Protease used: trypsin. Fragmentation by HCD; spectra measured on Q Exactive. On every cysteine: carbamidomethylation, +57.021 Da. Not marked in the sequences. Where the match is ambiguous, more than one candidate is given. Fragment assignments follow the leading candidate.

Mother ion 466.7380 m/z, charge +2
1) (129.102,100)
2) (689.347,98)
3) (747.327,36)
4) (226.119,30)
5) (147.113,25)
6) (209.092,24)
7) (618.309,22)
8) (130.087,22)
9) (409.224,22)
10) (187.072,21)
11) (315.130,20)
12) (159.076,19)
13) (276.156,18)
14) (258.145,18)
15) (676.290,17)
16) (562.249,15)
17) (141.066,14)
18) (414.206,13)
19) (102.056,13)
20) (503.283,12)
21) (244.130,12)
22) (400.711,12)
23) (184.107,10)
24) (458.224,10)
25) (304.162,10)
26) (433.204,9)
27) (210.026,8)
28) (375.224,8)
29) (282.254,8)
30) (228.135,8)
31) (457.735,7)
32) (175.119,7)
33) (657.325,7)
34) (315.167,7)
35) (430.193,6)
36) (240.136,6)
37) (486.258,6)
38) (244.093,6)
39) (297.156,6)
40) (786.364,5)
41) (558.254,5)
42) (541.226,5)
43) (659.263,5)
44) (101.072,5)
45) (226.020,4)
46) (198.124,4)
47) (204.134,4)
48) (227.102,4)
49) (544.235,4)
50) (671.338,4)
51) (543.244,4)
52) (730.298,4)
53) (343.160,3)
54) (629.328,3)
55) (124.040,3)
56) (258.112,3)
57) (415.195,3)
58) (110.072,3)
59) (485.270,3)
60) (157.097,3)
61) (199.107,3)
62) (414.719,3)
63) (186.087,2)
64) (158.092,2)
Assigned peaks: y1+ +K at 147.113 | y2+ +E at 276.156 | y3+ +V at 375.224 | y4+ +Q at 503.283 | y5+ +D at 618.309 | y6+ +A at 689.347 | y7++ +K at 409.224 | b2+ +DK at 244.130 | b3+ +A at 315.167 | b4+ +D at 430.193 | b5+ +Q at 558.254 | b6+ +V at 657.325 | b7+ +E at 786.364 | y1-H2O+ at 129.102 | y1-NH3+ at 130.087 | y2-H2O+ at 258.145 | y4-H2O+ at 485.270 | y4-NH3+ at 486.258 | y6-H2O+ at 671.338 | y7-NH3++ at 400.711 | b2-H2O+ at 226.119 | b2-NH3+ at 227.102 | b3-H2O+ at 297.156 | b5-NH3+ at 541.226 | a6+ at 629.328 | p-H2O++ at 457.735 | p-NH3++ at 458.224 | int QV at 228.135 | int DQ at 244.093 | int ADQ at 315.130 | int DQV at 343.160 | Imm-Q at 101.072 | Imm-E at 102.056
Possible sequences:
1) DKADQVEK [firm, 99%]
Elemental formula: C38H65N11O16
Calculated monoisotopic mass: 931.4611 Da
Precursor error: +0.4 ppm
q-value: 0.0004
Observed mass: 931.461 Da
Likely also present: GEANEEER, 2+, precursor 467.20. Ions: y1+ at 175.119 | b2+ at 187.072 | y2+ at 304.162 | y3+ at 433.204 | y4+ at 562.249 | y5+ at 676.290 | y6+ at 747.327